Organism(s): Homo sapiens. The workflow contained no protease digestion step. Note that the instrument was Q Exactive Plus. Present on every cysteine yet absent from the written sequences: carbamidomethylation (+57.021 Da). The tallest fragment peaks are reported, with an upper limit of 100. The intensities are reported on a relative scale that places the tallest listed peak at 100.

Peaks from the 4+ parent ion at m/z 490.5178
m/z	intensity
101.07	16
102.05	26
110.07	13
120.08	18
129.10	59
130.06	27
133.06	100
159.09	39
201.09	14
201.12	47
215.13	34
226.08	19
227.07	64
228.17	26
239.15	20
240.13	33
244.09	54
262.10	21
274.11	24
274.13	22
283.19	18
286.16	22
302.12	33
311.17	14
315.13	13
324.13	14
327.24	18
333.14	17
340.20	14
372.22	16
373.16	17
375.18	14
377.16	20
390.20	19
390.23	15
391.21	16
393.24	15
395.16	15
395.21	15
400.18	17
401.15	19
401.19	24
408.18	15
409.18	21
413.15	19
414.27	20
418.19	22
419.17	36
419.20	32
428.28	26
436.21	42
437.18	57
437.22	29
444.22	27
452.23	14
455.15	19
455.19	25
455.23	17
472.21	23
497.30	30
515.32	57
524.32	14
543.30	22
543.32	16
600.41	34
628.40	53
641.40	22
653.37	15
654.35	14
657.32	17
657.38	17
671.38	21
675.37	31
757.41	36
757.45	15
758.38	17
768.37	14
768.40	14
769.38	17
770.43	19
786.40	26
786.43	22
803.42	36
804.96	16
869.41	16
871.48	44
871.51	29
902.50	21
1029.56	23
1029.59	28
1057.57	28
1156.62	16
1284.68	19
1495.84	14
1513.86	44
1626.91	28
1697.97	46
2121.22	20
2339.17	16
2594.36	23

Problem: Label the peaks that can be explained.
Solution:
* 133.06 = y1 +N
* 262.10 = y2 +E
* 333.14 = y3 +A
* 675.37 = y6 +KTI
* 803.42 = y7 +Q
* 902.50 = y8 +V
* 228.17 = b2 +VK
* 327.24 = b3 +V
* 428.28 = b4 +T
* 515.32 = b5 +S
* 628.40 = b6 +I
* 871.48 = b8 +QD
* 1057.57 = b9 +W
* 1156.62 = b10 +V
* 1284.68 = b11 +Q
* 1513.86 = b13 +KT
* 757.41 = b13(2+)
* 1626.91 = b14 +I
* 1697.97 = b15 +A
* 244.09 = y2-18
* 315.13 = y3-18
* 786.40 = y7-17
* 657.32 = y11-18(2+)
* 497.30 = b5-18
* 1495.84 = b13-18
* 804.96 = b14-18(2+)
* 1029.56 = a9
* 414.27 = KTIA internal
* 101.07 = imm(Q)
* 102.05 = imm(E)
* 159.09 = imm(W)

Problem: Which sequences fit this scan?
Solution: VKVTSIQDWVQKTIAEN
Match confidence: 99%

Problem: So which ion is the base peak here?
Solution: mz=133.06; ion=y1; description=the last residue (N), charge 1+

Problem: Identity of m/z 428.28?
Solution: The peak at m/z 428.28 belongs to b4, i.e. the first 4 residues (VKVT), charge 1+.

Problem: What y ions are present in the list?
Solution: y1, y2, y3, y6, y7 and y8.

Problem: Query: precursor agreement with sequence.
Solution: The calculated m/z comes out at 490.5191, for an error of -2.6 ppm.